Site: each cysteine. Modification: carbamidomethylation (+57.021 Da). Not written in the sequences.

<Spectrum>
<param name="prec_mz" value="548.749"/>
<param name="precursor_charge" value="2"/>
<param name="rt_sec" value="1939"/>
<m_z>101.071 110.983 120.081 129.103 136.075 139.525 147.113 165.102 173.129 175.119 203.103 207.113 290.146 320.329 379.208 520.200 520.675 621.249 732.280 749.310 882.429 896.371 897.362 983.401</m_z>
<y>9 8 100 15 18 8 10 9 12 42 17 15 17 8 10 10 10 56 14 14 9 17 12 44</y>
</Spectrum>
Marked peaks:
175.119	y1+
290.146	y2+
520.200	y4+
621.249	y5+
749.310	y6+
896.371	y7+
983.401	y8+
732.280	y6-NH3+
173.129	a2+
101.071	Imm-Q
120.081	Imm-F
Candidates, best first:
1. ISFQTDDDR 99%
Backbone bonds with an ion: 7 of 8
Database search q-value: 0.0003
Order not fixed by the main ion series: none

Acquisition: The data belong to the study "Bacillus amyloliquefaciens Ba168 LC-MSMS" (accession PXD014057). Species: Bacillus amyloliquefaciens. Recorded for this sample: strain: Ba168 (CGMCC 6462); material: culture supernatant proteins; medium: inorganic nitrogen medium (glucose, ammonium sulfate); time: 72 h; extract: ammonium sulfate precipitate, tryptic digest. The digesting enzyme was trypsin. Measured on Q Exactive.